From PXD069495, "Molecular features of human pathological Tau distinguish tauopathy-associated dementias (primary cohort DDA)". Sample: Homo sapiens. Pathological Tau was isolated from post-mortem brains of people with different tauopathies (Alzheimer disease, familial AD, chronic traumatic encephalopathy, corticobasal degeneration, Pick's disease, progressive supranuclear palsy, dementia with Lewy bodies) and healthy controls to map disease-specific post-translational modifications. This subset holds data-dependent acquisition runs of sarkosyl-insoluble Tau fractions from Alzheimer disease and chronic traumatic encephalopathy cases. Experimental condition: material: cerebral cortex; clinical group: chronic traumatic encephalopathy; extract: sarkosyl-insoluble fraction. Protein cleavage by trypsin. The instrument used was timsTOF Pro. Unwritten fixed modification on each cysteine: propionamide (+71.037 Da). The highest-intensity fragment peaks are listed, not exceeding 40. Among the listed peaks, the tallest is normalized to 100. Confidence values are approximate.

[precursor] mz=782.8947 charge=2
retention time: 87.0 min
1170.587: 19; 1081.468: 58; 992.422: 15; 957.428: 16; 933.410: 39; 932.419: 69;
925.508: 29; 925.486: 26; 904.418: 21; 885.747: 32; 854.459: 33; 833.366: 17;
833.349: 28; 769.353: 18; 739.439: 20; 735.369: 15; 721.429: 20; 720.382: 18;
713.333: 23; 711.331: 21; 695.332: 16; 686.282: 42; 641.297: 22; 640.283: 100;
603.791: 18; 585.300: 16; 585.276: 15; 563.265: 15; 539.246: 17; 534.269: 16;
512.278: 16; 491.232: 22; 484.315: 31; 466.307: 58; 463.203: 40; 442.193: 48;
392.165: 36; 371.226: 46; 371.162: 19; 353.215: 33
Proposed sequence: VIISAPSADAPM(+15.99)FVM (prob. 80%); or anything else (prob. 20%)
Precursor neutral mass: 1563.775 Da
Fragment matches:
640.283  y5
466.307  b5-H2O
1081.468  y10
442.193  internal-PSADA
463.203  internal-APM(+15.99)F
392.165  internal-PM(+15.99)F
854.459  b9
484.315  b5
925.508  b10
491.232  internal-PM(+15.99)FV
711.331  y6
721.429  b8-H2O
739.439  b8
539.246  internal-PSADAP